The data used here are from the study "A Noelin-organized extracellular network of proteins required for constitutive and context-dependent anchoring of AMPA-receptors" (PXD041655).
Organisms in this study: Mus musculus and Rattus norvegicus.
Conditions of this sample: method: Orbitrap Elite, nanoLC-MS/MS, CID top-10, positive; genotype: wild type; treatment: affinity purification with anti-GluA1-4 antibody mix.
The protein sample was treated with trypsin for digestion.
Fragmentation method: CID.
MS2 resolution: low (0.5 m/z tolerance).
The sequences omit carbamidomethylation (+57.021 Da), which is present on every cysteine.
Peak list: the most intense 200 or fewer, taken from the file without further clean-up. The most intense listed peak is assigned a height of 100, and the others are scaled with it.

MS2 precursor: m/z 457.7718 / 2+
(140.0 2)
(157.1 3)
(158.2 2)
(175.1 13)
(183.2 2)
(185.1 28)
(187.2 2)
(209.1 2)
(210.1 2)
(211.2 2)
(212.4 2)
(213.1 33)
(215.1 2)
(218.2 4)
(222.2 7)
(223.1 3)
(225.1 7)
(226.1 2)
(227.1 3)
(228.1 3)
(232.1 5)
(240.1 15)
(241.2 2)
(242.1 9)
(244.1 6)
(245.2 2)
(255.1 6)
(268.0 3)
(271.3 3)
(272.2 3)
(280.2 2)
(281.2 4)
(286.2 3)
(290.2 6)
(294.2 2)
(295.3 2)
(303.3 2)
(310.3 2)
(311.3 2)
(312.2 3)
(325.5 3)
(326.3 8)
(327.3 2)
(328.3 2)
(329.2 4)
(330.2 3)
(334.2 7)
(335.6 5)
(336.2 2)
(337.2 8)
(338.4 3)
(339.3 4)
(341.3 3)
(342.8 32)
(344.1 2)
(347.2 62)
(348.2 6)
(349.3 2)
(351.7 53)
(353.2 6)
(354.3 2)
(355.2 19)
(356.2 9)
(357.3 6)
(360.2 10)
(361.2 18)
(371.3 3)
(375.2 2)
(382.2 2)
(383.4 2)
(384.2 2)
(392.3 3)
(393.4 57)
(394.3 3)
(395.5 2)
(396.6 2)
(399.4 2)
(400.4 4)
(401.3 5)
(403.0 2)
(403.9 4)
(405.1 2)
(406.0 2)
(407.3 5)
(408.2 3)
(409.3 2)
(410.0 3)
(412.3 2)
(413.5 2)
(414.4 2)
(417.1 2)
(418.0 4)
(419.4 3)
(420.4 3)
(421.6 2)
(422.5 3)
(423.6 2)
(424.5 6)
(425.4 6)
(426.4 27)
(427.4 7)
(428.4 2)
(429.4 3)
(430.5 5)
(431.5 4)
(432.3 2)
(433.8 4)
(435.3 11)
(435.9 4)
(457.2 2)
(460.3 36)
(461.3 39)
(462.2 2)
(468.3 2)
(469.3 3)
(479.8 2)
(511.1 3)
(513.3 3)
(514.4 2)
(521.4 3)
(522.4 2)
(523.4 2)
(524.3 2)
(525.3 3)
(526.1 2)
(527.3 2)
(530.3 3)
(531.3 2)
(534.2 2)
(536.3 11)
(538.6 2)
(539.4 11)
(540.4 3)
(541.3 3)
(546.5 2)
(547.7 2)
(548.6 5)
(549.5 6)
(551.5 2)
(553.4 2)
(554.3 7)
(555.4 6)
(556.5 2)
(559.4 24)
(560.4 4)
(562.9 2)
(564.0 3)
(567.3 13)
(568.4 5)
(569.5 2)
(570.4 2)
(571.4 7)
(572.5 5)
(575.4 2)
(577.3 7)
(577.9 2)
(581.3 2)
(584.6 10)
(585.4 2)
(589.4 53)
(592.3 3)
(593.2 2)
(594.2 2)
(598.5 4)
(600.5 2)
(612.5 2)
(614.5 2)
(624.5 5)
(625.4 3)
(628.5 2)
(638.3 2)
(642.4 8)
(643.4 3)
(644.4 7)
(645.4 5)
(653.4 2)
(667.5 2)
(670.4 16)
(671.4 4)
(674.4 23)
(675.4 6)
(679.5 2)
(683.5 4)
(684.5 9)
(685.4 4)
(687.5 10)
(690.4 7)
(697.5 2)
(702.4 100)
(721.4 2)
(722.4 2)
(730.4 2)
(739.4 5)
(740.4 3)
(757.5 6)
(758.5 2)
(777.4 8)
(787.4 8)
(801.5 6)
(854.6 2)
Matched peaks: y6 702.4, y5 589.4, y6 2+ 351.7, y4 461.3, b2 213.1, a2 185.1, a4 426.4, y1 175.1, y3 360.2, y6-H2O 684.5, b3 326.3, y7 801.5, y2 232.1, b6 683.5, y4 iso1 462.2
Putative peptide: LVIQTQGR
Probability: 0.99
Chemical formula: C39H71N13O12; Calculated mass: 913.5345 Da; Backbone bonds with an ion: 7 of 7; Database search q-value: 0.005